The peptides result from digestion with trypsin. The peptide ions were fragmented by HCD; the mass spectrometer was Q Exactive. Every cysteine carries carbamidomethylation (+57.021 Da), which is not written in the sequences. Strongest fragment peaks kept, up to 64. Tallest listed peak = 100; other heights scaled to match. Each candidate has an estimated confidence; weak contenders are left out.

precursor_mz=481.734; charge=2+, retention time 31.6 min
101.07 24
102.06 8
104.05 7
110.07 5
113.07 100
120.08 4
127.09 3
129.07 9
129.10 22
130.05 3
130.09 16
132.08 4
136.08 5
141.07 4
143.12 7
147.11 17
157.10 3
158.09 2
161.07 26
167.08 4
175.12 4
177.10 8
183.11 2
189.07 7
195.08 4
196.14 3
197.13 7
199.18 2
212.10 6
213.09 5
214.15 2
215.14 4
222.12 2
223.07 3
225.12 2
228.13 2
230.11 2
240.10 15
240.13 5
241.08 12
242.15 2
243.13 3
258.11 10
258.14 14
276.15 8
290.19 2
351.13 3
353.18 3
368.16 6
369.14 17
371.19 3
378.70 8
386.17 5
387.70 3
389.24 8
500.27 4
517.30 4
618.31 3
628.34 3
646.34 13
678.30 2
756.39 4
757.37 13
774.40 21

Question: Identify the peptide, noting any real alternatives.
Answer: GMQEQLEK, probability 99%

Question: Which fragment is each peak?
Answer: 161.07 (a2) | 101.07 (immonium Q) | 129.10 (y1-H2O) | 774.40 (y6) | 147.11 (y1) | 130.09 (y1-NH3) | 258.14 (y2-H2O) | 757.37 (y6-NH3) | 646.34 (y5) | 102.06 (immonium E) | 276.15 (y2) | 378.70 (y6-H2O 2+) | 389.24 (y3) | 189.07 (b2) | 104.05 (immonium M) | 368.16 (int(QEQ-H2O)) | 386.17 (int(QEQ)) | 517.30 (y4) | 500.27 (y4-NH3) | 756.39 (y6-H2O) | 371.19 (int(EQL)) | 353.18 (int(EQL-H2O)) | 387.70 (y6 2+)

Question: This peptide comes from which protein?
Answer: BMA-ENPL-1, isoform b (bma-enpl-1, A0A1P6C609), residues 609 to 616.

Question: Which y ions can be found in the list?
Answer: y1, y2, y3, y4, y5 and y6.